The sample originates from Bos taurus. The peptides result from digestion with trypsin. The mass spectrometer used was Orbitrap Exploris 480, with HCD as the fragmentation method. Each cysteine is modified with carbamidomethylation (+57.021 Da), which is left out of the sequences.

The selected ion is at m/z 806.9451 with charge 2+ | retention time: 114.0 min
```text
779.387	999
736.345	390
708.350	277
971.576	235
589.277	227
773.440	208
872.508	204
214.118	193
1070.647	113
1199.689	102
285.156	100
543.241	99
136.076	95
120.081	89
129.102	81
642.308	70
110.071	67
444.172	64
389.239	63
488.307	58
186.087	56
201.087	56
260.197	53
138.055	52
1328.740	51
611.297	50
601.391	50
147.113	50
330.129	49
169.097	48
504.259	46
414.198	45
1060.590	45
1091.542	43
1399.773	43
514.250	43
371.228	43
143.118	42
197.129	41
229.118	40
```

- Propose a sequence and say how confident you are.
  #1 VNAEEVVVGDLVEIK (0.99)

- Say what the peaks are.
  m/z 147.11: y1
m/z 260.20: y2
m/z 389.24: y3
m/z 488.31: y4
m/z 601.39: y5
m/z 773.44: y7
m/z 872.51: y8
m/z 971.58: y9
m/z 1070.65: y10
m/z 1199.69: y11
m/z 1328.74: y12
m/z 1399.77: y13
m/z 214.12: b2
m/z 285.16: b3
m/z 414.20: b4
m/z 543.24: b5
m/z 642.31: b6
m/z 129.10: y1-H2O
m/z 371.23: y3-H2O
m/z 330.13: AEE internal
m/z 444.17: NAEE internal

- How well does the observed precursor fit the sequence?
  Referenced to the computed m/z of 806.9433, the error is +2.3 ppm.